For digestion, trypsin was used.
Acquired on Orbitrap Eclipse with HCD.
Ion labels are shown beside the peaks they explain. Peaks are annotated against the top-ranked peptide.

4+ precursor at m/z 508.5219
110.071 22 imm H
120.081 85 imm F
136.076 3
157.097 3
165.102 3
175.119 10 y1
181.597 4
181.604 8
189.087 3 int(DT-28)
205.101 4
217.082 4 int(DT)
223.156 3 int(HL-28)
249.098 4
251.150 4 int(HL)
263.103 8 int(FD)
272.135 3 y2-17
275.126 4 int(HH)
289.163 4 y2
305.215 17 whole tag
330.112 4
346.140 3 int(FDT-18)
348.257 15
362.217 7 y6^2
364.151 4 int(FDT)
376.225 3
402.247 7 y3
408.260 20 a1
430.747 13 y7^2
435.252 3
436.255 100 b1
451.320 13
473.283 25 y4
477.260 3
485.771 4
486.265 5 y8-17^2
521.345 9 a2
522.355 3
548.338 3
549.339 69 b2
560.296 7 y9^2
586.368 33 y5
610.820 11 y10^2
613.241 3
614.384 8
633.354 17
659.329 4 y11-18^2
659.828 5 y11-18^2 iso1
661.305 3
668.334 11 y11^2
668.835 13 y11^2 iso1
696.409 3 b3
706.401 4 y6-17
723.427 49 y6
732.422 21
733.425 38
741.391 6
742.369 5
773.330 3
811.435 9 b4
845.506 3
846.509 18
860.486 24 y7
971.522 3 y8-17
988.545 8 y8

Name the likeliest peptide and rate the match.
(tmtpro)-MLFDTMQHHLALNR - 0.99

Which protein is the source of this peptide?
Microtubule-associated protein 1B (Map1b, P14873), residues 1832 to 1845.

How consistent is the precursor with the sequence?
The m/z should be 508.5201 in theory, so the error is +3.5 ppm.